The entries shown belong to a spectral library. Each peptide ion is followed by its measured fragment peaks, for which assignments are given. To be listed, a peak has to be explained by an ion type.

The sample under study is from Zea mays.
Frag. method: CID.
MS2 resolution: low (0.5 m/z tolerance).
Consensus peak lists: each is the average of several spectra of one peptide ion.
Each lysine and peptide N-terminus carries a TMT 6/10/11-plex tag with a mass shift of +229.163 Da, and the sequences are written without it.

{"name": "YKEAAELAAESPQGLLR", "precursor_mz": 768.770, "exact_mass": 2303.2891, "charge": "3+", "mass": [1283.6, 1155.7, 1154.6, 1065.8, 1042.5, 1041.6, 1021.6, 1009.3, 971.5, 970.5, 956.9, 900.5, 899.6, 882.6, 881.5, 851.0, 811.5, 732.6, 703.6, 684.6, 683.5, 667.9, 632.3, 586.5, 575.9, 511.5, 475.8, 458.3, 440.3], "y": [70, 64, 143, 92, 185, 313, 44, 57, 181, 447, 49, 119, 222, 48, 91, 66, 247, 79, 623, 90, 361, 903, 817, 46, 1000, 509, 185, 45, 331], "ion": ["y12", "y11 isotope", "y11", "b16++", "y10 isotope", "y10", "b5", "b15++", "y9 isotope", "y9", "y16++", "y8 isotope", "y8", "y8-H2O isotope", "y8-H2O", "b12-H2O++", "b11++", "b2-H2O", "b9++", "y6 isotope", "y6", "b8++", "b7++ or y16-H2O+++", "y5", "b6++", "b5++", "b4++", "y4", "b3++ or y4-H2O"]}
Est. probability: 0.99

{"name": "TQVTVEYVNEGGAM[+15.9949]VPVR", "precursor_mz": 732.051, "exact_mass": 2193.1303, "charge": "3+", "mass": [1150.8, 1149.6, 1050.7, 1045.5, 931.3, 912.4, 888.4, 887.5, 862.9, 803.4, 802.3, 789.2, 758.5, 745.4, 688.4, 617.4, 470.4, 371.2], "y": [53, 265, 128, 133, 106, 1000, 51, 178, 667, 63, 436, 219, 111, 172, 92, 238, 174, 462], "ion": ["b8 isotope", "b8", "b7", "y10", "y9", "b15++", "b6 isotope", "b6", "b14++", "y8 isotope", "y8", "b13++", "b5", "y7", "y6", "y5", "y4", "y3"]}
Est. probability: 0.99